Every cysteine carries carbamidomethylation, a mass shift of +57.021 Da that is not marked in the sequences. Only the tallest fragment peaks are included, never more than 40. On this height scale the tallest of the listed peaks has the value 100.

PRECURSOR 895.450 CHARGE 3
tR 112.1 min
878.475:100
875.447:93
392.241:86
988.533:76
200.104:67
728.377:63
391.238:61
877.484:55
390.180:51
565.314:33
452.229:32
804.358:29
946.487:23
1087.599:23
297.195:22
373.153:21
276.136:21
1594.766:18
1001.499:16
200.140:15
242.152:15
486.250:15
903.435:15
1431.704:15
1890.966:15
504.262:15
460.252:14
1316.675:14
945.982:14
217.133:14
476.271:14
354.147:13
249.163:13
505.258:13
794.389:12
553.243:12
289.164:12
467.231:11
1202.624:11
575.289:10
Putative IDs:
#1 AQW[Trp->Kynurenin]YLQPAKYDNDVLFYIYNR 90%
Calculated mass: 2683.3071 Da; Backbone bonds with an ion: 15 of 20; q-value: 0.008; Measured neutral mass: 2683.328 Da; Stretches of unproven order: A1-Q2, L5-Q6, P7-K9, N20-R21
Labelled peaks: {"b2": 200.104, "internal AK": 200.140, "internal LQ": 242.152, "y2": 289.164, "internal PAK": 297.195, "internal W[Trp->Kynurenin]Y": 354.147, "b3-NH3": 373.153, "b3": 390.180, "y3": 452.229, "internal W[Trp->Kynurenin]YL": 467.231, "b4": 553.243, "y4": 565.314, "internal PAKYD": 575.289, "y5": 728.377, "b6": 794.389, "y6": 875.447, "y15++": 945.982, "y15++ 13C": 946.487, "y7": 988.533, "y16-NH3++": 1001.499, "y8": 1087.599, "y9": 1202.624, "y10": 1316.675, "y11": 1431.704, "y12": 1594.766, "y15": 1890.966}

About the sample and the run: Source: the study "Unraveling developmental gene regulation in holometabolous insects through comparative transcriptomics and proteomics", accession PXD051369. Organism(s): Bombyx mori. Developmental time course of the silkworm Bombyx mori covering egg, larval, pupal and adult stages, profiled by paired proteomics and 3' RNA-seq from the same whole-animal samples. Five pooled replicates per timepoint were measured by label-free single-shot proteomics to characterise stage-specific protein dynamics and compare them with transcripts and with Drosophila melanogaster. Sample conditions: material: whole animal; time: egg, freshly laid (white); stage: egg. Proteins were subjected to digestion with trypsin. Spectra from Orbitrap Exploris 480, fragmentation method HCD.